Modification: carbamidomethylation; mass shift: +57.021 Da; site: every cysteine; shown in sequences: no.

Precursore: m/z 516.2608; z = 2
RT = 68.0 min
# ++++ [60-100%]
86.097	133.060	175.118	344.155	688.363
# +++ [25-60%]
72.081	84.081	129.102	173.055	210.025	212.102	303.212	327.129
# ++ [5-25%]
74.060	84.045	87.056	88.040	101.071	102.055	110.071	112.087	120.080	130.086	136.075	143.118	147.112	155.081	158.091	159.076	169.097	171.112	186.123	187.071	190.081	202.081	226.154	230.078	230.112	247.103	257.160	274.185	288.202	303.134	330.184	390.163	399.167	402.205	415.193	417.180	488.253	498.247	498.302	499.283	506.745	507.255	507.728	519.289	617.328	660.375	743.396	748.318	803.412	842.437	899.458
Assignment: KPEYVAPGGN (0.99)
Modifications: none | Chemical formula: C46H70N12O15 | Theoretical neutral mass: 1030.5084 Da | Mass error: -1.3 ppm | Explained intensity: 47% | Bond coverage: 6 of 9 | Specificity: one end was not made by the enzyme
Ion assignments: 72.081 -> V immonium, 84.045 -> E-18 immonium, 84.081 -> K-17 immonium, 87.056 -> N immonium, 102.055 -> E immonium, 133.060 -> y1, 136.075 -> Y immonium, 173.055 -> y2-17, 190.081 -> y2, 212.102 -> int. PGG, 226.154 -> b2, 230.078 -> y3-17, 247.103 -> y3, 327.129 -> y4-17, 344.155 -> y4, 390.163 -> int. PEY, 415.193 -> y5, 507.255 -> precursor-18(2+), 617.328 -> b5, 688.363 -> b6, 842.437 -> b8, 899.458 -> b9

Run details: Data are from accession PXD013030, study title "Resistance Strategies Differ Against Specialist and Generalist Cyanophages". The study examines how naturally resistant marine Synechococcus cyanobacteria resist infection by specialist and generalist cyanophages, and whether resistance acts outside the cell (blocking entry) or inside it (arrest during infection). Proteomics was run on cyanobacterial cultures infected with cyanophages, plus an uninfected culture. Recorded for this sample: organism: Synechococcus; treatment: cyanophage infection. Digest: trypsin. Acquisition: HCD on Q Exactive.